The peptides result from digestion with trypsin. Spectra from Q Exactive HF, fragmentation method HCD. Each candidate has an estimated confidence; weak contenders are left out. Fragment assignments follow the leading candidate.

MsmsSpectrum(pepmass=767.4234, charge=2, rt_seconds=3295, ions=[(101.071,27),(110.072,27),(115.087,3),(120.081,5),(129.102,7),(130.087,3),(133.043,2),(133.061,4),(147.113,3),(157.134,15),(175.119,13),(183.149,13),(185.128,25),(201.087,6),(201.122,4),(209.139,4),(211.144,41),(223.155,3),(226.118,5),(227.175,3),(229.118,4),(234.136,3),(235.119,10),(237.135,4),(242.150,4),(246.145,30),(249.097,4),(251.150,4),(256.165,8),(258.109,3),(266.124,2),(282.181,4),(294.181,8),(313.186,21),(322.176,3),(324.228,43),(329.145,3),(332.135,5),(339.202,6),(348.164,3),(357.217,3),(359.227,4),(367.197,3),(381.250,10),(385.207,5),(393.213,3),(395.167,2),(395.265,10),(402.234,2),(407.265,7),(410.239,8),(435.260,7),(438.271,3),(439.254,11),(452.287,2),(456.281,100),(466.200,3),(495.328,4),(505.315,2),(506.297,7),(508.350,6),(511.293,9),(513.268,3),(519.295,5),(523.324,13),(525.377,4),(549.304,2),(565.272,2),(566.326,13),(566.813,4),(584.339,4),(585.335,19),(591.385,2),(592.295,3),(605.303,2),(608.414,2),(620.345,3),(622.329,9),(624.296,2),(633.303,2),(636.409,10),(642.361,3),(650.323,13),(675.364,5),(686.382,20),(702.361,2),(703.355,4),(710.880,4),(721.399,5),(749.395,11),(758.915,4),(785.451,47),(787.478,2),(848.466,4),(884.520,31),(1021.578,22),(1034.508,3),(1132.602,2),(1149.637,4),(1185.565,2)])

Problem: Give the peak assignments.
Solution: 101.071 is Q immonium; 110.072 is H immonium; 157.134 is a_2; 175.119 is y_1; 185.128 is b_2; 256.165 is b_3; 282.181 is int(PAL); 329.145 is int(AEQ); 367.197 is b_4-H2O; 385.207 is b_4; 395.167 is int(EQH); 511.293 is y_9++; 513.268 is b_5; 566.813 is y_10-NH3++; 585.335 is y_5; 622.329 is a_6; 633.303 is b_6-NH3; 650.323 is b_6; 675.364 is y_12++; 686.382 is y_6; 702.361 is y_13-NH3++; 710.880 is y_13++; 721.399 is a_7; 749.395 is b_7; 758.915 is p-NH3++; 785.451 is y_7; 848.466 is b_8; 884.520 is y_8; 1021.578 is y_9; 1132.602 is y_10-NH3; 1149.637 is y_10

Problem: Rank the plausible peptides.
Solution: LAAEQHVVTPALER
Match confidence: almost certain, 99%
Other possibilities: nothing close

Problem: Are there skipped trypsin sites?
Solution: Missed sites: 0.

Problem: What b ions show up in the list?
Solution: b2, b3, b4, b5, b6, b7 and b8.

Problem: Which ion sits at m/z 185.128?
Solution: Peak at m/z 185.128, assigned b_2: the first 2 residues (LA), charge 1+.